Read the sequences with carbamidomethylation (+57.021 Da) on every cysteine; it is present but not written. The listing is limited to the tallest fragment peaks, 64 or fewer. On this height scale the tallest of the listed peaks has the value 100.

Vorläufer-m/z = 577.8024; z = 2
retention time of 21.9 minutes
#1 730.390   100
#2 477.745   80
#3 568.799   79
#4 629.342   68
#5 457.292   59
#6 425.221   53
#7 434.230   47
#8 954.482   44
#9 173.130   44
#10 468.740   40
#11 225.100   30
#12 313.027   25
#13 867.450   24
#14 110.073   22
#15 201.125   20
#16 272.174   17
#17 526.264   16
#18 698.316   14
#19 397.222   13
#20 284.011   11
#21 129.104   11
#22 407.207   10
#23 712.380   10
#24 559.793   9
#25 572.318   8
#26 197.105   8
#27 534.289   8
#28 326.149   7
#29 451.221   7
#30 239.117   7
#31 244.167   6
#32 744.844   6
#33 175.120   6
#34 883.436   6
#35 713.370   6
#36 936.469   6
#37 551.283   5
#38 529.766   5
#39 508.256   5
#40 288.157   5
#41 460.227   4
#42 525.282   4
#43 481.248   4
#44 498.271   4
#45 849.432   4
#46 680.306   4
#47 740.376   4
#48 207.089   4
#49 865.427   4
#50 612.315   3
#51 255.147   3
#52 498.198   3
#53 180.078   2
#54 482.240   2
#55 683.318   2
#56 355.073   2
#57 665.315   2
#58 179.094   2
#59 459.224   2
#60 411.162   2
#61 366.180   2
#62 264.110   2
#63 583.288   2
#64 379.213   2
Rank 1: SLSHTGDGKPR
Reliability: 0.99
Calculated mass: 1153.5840 Da
From protein: Glycerophosphodiester phosphodiesterase 1 (GDE1, Q9NZC3)
Residues: 230-240
Neutral mass: 1153.590 Da
Order not shown by the fragments: G8-K9
Interpreted peaks:
y(1)	175.120
y(2)	272.174
y(4)	457.292
y(5)	572.318
y(6)	629.342
y(7)	730.390
y(8)	867.450
y(8)++	434.230
y(9)	954.482
y(9)++	477.745
y(10)++	534.289
b(2)	201.125
b(3)	288.157
b(4)	425.221
b(5)	526.264
b(6)	583.288
b(7)	698.316
b(9)	883.436
y(2)-NH3	255.147
y(6)-NH3	612.315
y(7)-H2O	712.380
y(7)-NH3	713.370
y(8)-H2O	849.432
y(9)-H2O	936.469
y(9)-H2O++	468.740
y(10)-H2O++	525.282
b(4)-H2O	407.207
b(5)-H2O	508.256
b(7)-H2O	680.306
b(9)-H2O	865.427
a(2)	173.130
a(4)	397.222
a(5)	498.271
precursor-H2O++	568.799
internal SH-CO	197.105
internal SH-H2O	207.089
internal SH	225.100
internal HT	239.117
internal SHT	326.149
internal HTGD	411.162
imm(H)	110.073

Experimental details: The specimen is from Homo sapiens. The fragments were produced by HCD.